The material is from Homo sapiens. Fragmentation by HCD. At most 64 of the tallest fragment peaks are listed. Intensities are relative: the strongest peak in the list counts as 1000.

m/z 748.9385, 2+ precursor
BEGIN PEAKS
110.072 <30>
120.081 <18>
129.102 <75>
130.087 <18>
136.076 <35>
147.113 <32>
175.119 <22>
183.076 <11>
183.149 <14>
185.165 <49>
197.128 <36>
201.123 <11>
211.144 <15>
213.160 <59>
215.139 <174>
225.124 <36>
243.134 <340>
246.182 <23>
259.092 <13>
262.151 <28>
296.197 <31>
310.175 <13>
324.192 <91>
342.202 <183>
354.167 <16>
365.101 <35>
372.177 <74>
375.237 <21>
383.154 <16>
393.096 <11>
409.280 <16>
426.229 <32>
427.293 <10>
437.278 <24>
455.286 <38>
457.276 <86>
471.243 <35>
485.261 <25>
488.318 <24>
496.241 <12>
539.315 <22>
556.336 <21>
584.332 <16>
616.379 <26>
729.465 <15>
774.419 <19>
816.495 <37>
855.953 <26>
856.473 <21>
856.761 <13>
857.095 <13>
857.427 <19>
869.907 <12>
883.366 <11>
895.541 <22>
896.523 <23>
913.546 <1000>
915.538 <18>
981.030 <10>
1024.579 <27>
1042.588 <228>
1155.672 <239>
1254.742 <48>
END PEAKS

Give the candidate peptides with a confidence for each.
Q(+0.98)LVLEPSLQLLSR (prob. 99%)

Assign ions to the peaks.
913.546	y8
243.134	b2
1155.672	y10
1042.588	y9
342.202	b3
215.139	a2
324.192	b3-H2O
457.276	y8^2
213.160	internal LV
185.165	internal LV-CO
1254.742	y11
455.286	b4
816.495	y7
225.124	b2-H2O
262.151	y2
1024.579	y9-H2O
616.379	y5
488.318	y4
437.278	b4-H2O
896.523	y8-NH3
539.315	internal PSLQL
895.541	y8-H2O
175.119	y1
556.336	a5
375.237	y3
584.332	b5
729.465	y6
201.123	internal SL
427.293	a4

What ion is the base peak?
The ion y8 gives the peak at m/z 913.546; it corresponds to the last 8 residues (PSLQLLSR), charge 1+.

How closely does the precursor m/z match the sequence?
By calculation the m/z is 748.9378, which means an error of +1.0 ppm.

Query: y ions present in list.
y1, y2, y3, y4, y5, y6, y7, y8, y9, y10 and y11.

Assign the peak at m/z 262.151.
The peak at m/z 262.151 comes from y2, that is, the last 2 residues (SR), charge 1+.